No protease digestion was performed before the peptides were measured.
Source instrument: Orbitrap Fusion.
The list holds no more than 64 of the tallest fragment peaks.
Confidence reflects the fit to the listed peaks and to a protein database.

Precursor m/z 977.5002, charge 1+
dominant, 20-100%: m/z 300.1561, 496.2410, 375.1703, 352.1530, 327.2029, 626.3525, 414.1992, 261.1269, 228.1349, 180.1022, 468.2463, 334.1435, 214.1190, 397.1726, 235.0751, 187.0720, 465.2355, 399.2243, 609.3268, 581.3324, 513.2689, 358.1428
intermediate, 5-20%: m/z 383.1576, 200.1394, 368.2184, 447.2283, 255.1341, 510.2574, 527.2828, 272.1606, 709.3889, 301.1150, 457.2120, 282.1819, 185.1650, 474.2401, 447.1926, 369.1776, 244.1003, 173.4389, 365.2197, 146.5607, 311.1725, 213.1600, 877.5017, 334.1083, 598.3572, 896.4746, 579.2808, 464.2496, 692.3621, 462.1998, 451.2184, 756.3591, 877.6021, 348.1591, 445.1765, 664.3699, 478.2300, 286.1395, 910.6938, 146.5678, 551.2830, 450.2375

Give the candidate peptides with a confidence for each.
GEIVNLM(+15.99)SV [high]

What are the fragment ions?
187.07 = b2, 272.16 = a3, 300.16 = b3, 327.20 = IVN internal, 334.14 = y3-H2O, 348.16 = LM(+15.99)S internal, 352.15 = y3, 375.17 = NLM(+15.99) internal, 399.22 = b4, 447.23 = y4-H2O, 462.20 = NLM(+15.99)S internal, 465.24 = y4, 474.24 = VNLM(+15.99) internal, 496.24 = b5-NH3, 513.27 = b5, 579.28 = y5, 598.36 = a6, 609.33 = b6-NH3, 626.35 = b6, 709.39 = b7-CH4SO, 756.36 = b7-NH3

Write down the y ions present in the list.
y3, y4 and y5.

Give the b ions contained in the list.
b2, b3, b4, b5 and b6.

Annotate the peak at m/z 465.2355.
The signal at m/z 465.2355 corresponds to y4, namely the last 4 residues (LMSV), charge 1+.

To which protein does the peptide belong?
ATP-binding cassette sub-family C member 3 (ABCC3, O15438), residues 407 to 415; it is shared, with other genes numbering 1.